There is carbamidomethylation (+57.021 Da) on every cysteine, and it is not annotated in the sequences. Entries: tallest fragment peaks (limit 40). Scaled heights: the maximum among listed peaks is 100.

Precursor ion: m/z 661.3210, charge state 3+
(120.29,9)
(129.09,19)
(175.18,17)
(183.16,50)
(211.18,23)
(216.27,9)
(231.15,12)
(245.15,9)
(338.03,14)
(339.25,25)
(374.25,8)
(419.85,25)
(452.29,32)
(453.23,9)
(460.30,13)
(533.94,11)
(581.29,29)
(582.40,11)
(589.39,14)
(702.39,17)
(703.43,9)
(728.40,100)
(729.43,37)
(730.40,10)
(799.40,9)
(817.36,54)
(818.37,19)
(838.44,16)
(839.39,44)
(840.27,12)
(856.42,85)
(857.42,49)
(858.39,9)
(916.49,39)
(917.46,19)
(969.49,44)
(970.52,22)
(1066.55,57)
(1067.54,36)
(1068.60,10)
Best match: SKEDELDVPLQFENYR (near certain, 99%)
Calculated monoisotopic mass: 1980.9429 Da; Error: -0.9 ppm; Backbone bonds with an ion: 12 of 15; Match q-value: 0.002; Observed mass: 1980.941 Da
Assignments: y1 at 175.18 | b2 at 216.27 | y3 at 452.29 | y3 isotope at 453.23 | b4 at 460.30 | y8 2+ at 533.94 | y4 at 581.29 | y4 isotope at 582.40 | b5 at 589.39 | b6 at 702.39 | b6 isotope at 703.43 | y5 at 728.40 | y5 isotope at 729.43 | b7-H2O at 799.40 | b7 at 817.36 | b7 isotope at 818.37 | y6-H2O at 838.44 | y6-NH3 at 839.39 | y6-NH3 isotope at 840.27 | y6 at 856.42 | y6 isotope at 857.42 | b8 at 916.49 | b8 isotope at 917.46 | y7 at 969.49 | y7 isotope at 970.52 | y8 at 1066.55 | y8 isotope at 1067.54

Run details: Enzyme: trypsin. Precursors were fragmented using HCD; instrument: Orbitrap Fusion. MS2 resolution: low (0.5 m/z tolerance).